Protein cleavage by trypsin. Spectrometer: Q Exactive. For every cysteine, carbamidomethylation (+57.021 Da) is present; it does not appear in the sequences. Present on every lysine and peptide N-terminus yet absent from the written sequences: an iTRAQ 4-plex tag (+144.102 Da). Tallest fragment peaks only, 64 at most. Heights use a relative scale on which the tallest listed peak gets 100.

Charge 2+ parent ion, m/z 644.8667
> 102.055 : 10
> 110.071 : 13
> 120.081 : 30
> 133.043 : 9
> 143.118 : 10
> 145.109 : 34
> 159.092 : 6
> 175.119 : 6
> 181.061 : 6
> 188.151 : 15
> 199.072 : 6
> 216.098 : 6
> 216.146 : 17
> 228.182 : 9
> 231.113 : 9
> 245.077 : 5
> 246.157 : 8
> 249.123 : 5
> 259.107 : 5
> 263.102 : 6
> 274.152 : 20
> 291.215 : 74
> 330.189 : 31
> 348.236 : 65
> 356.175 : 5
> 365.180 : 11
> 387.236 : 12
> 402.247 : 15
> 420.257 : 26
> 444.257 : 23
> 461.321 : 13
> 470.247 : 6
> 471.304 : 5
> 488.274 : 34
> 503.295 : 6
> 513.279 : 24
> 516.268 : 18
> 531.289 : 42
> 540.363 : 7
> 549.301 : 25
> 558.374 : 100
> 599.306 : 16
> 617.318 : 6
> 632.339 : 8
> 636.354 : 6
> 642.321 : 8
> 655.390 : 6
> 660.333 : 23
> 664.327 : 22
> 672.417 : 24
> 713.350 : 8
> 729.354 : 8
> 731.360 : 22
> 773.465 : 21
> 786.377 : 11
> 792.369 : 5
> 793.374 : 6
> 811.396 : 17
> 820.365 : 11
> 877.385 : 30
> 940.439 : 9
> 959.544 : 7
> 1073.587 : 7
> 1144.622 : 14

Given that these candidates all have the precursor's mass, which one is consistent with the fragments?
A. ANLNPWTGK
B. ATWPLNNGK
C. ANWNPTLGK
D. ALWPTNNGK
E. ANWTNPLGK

(E)
Matching b and y ions: 6 for A, 4 for B, 10 for C, 4 for D and 14 for E.

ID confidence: 99%
Labelled peaks:
| m/z | ion |
|---|---|
| 558.374 | y4 |
| 291.215 | y1 |
| 348.236 | y2 |
| 145.109 | tag ion |
| 488.274 | a3 |
| 330.189 | b2 |
| 672.417 | y5 |
| 731.360 | b5 |
| 773.465 | y6 |
| 516.268 | b3 |
| 216.146 | b1 |
| 599.306 | b4-H2O |
| 188.151 | a1 |
| 461.321 | y3 |
| 387.236 | y6++ |
| 713.350 | b5-H2O |
| 959.544 | y7 |
| 1073.587 | y8 |
| 540.363 | y4-H2O |
| 216.098 | internal-TN |
| 617.318 | b4 |
| 636.354 | parent-NH3++ |
| 655.390 | y5-NH3 |
| 159.092 | immonium W |